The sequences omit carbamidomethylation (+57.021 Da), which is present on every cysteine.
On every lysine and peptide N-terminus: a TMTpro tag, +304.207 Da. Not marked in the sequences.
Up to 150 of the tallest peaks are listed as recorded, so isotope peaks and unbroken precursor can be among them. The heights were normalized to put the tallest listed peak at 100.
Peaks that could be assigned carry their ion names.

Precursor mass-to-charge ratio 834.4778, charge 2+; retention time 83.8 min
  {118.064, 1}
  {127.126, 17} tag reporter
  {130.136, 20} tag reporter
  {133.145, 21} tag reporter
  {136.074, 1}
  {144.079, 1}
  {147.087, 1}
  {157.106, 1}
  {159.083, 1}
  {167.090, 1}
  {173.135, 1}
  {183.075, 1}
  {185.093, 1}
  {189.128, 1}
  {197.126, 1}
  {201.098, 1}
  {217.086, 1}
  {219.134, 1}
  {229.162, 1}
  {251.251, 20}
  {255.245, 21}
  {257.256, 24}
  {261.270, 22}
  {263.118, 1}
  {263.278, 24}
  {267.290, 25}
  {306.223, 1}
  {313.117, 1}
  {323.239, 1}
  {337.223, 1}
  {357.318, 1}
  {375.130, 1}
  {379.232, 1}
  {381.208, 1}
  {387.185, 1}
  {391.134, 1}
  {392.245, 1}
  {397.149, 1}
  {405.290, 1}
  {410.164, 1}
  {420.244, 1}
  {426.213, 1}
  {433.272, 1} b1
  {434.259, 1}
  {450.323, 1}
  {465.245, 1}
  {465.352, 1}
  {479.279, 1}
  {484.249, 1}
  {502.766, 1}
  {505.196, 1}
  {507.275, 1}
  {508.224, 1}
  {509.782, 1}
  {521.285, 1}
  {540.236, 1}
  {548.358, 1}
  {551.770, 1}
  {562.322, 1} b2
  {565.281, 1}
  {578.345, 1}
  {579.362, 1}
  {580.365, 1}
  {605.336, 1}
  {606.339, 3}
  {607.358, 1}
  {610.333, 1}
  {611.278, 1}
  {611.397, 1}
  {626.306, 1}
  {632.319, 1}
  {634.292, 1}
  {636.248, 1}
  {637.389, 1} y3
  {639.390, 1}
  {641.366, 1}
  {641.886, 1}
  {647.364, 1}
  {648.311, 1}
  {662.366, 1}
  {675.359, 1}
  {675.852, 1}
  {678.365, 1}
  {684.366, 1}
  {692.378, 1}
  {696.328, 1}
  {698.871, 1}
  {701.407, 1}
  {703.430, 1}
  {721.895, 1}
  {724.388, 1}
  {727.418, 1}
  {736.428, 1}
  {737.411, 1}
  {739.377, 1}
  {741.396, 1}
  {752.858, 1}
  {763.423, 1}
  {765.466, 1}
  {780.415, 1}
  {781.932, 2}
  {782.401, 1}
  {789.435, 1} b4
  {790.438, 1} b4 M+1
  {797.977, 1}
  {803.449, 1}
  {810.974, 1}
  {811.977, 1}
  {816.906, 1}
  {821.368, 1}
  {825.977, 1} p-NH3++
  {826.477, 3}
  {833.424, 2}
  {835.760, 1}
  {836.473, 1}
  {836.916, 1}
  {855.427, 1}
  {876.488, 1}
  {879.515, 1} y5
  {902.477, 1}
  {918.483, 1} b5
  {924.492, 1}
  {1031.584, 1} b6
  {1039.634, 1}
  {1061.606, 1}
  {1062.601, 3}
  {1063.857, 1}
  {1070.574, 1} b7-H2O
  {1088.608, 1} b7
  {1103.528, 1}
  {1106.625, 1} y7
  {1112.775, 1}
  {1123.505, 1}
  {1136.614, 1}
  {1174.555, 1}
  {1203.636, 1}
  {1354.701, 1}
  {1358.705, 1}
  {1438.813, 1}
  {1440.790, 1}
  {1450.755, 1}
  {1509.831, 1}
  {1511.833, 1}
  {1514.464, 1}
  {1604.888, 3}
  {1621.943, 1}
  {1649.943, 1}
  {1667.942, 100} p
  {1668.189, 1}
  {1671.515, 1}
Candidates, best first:
1. QENIELGEK: 80%
2. DSVPSLQGEK: 5%
Precursor neutral mass: 1666.941 Da

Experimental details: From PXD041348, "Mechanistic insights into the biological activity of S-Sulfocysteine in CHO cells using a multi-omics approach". This one is from Cricetulus griseus. Sample details: run type: fraction series; strain: CHO-K1 GS; material: cells; extract: tryptic peptides, high pH reversed-phase fraction; fraction: fraction 2. For digestion, trypsin was used. The instrument was timsTOF Pro.